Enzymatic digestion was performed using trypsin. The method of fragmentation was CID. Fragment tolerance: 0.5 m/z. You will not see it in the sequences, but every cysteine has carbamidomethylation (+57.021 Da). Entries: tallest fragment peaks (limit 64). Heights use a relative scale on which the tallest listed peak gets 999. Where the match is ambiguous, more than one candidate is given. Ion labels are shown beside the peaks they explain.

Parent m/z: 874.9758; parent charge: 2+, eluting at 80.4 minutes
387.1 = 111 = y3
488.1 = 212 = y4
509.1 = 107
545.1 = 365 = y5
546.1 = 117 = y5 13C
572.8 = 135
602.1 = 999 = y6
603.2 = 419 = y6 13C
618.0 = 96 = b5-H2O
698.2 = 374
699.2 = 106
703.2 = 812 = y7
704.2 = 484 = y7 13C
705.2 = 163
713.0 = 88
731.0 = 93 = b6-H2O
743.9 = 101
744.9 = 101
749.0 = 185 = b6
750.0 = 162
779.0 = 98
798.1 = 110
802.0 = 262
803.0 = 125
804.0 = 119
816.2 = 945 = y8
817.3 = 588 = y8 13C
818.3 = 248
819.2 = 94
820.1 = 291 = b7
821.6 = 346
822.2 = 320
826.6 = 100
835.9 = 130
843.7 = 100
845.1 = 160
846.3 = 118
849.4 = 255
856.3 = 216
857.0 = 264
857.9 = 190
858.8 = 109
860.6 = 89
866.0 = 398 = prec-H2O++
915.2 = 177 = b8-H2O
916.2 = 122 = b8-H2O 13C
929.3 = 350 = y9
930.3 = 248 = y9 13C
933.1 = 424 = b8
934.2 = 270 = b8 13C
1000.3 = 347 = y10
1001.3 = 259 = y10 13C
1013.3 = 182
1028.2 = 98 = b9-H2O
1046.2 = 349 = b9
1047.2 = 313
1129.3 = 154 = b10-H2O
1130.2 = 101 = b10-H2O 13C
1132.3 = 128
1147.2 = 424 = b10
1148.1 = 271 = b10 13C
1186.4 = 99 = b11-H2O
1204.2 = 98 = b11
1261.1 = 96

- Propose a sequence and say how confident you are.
  EYLDDIAILTGGTVIR [99%]

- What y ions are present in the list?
  y3, y4, y5, y6, y7, y8, y9 and y10.

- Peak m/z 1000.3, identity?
  The peak at m/z 1000.3 is y10: the last 10 residues (AILTGGTVIR), charge 1+.

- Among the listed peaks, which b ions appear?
  b6, b7, b8, b9, b10 and b11.